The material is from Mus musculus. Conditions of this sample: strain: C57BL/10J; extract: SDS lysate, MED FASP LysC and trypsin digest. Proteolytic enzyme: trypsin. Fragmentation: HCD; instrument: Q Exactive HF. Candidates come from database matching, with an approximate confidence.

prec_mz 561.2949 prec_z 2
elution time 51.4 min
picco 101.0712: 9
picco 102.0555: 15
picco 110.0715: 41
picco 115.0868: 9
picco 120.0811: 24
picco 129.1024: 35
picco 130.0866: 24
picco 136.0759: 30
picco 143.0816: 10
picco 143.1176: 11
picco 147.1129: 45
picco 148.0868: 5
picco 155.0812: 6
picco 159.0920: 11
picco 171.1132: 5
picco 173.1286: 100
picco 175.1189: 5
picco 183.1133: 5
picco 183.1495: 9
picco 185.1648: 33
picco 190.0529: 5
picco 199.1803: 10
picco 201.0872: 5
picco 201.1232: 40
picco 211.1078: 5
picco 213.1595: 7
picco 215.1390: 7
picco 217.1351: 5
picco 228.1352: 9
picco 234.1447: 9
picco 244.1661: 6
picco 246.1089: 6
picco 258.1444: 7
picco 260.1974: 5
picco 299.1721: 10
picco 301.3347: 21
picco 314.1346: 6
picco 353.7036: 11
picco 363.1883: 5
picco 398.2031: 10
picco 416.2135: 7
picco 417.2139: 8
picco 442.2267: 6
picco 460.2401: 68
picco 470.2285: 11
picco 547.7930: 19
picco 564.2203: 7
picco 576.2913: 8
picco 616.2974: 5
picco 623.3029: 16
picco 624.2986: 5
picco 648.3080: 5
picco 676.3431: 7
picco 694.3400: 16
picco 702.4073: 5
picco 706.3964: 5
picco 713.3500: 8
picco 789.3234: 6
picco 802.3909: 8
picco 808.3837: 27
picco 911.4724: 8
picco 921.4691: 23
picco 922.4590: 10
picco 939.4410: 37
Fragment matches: 173.13 a2+, 460.24 y4+, 147.11 y1+, 201.12 b2+, 129.10 y1-H2O+, 136.08 Imm-Y, 808.38 y7+, 130.09 y1-NH3+, 921.47 y8+, 694.34 y6+, 623.30 y5+, 102.06 Imm-E, 299.17 LNA internal, 228.14 LN internal, 258.14 y2-H2O+, 442.23 y4-H2O+, 314.13 PSE internal, 183.11 b2-H2O+, 363.19 y3+
Proposed sequence: SILNAYPSEK (prob. 0.99)
Precursor error: -1.1 ppm | Matched intensity: 51% | Bond coverage: 7 of 9 | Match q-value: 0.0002 | Protein: Sacsin (Sacs, Q9JLC8) | Location: 2536-2545 | Protein's organism: Mus musculus | Observed mass: 1120.575 Da